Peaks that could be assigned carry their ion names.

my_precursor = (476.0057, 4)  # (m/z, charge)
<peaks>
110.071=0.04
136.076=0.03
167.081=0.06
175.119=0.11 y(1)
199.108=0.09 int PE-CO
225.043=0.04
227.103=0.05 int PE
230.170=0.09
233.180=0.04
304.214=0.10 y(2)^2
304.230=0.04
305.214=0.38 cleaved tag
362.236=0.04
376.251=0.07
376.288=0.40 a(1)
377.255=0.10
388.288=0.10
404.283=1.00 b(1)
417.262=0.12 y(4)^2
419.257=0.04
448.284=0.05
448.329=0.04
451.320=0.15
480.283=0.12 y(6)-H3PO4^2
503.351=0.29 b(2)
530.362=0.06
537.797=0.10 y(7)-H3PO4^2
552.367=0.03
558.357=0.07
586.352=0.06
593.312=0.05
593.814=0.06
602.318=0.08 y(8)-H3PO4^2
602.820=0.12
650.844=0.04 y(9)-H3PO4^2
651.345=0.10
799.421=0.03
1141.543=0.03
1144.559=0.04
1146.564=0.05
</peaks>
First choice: [TMTpro]-VVPEDGS[Phospho]PEK[TMTpro]R [99%]
PTMs: a TMTpro tag on the N-terminus, phosphorylation on S7 and a TMTpro tag on K10 | Calculated monoisotopic mass: 1899.9952 Da | Share of listed intensity explained: 64% | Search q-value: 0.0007 | Protein: A-kinase anchor protein 17A (AKAP17A, Q02040) | Taxon: Homo sapiens | Observed mass: 1899.994 Da | Order not shown by the fragments: P3-S7, P8-E9

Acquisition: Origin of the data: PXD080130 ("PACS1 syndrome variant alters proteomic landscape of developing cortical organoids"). Species: Homo sapiens. Experimental condition: material: cortical organoids. Digestion enzyme: trypsin. Mass spectrometer Orbitrap Fusion Lumos, fragmentation HCD.